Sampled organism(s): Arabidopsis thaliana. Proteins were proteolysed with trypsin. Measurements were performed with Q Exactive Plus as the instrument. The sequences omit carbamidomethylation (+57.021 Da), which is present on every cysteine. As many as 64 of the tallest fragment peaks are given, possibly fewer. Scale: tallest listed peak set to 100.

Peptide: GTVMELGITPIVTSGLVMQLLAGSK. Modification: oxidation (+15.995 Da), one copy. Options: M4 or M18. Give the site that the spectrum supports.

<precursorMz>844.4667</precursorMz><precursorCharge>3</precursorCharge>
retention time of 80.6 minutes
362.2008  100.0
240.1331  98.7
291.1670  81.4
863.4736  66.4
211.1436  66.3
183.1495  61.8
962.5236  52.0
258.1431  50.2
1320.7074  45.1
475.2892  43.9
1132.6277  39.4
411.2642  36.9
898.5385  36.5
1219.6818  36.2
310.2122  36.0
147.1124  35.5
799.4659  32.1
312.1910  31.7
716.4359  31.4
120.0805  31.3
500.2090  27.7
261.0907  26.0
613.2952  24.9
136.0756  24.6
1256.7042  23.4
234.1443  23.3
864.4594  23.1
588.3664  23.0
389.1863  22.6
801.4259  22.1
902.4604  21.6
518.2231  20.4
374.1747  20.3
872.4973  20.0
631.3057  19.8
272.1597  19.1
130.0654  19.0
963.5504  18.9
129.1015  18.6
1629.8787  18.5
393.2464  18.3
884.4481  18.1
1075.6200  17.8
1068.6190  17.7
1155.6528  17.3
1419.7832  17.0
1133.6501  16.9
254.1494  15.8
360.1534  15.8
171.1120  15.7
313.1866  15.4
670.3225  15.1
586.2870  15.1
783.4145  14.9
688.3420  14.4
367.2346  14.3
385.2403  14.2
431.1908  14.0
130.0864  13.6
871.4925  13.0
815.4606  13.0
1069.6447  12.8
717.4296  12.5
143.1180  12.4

Compatible with y8 at 863.4736, y9 at 962.5236 and y13 at 1320.7074: M18. Not compatible: M4. Localized to M18: GTVMELGITPIVTSGLVM(+15.99)QLLAGSK.

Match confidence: secure, 99%
Labelled peaks: y1-H2O = 129.1015 | y1-NH3 = 130.0864 | int LG-CO = 143.1180 | y1 = 147.1124 | int LG = 171.1120 | int PI-CO = 183.1495 | int PI = 211.1436 | y2 = 234.1443 | b3-H2O = 240.1331 | int GIT-H2O = 254.1494 | b3 = 258.1431 | int ME = 261.0907 | int GIT = 272.1597 | y3 = 291.1670 | int PIV = 310.2122 | int ITP = 312.1910 | y4 = 362.2008 | int MEL = 374.1747 | int LGIT = 385.2403 | b4 = 389.1863 | y5 = 475.2892 | b5-H2O = 500.2090 | b5 = 518.2231 | y6 = 588.3664 | b6-H2O = 613.2952 | b6 = 631.3057 | b7-H2O = 670.3225 | b7 = 688.3420 | y7 = 716.4359 | b8-H2O = 783.4145 | y8-CH4SO = 799.4659 | b8 = 801.4259 | y16++ = 815.4606 | y8 = 863.4736 | b9-H2O = 884.4481 | y9-CH4SO = 898.5385 | b9 = 902.4604 | y9 = 962.5236 | y10 = 1075.6200 | y11 = 1132.6277 | y12 = 1219.6818 | y13 = 1320.7074 | y14 = 1419.7832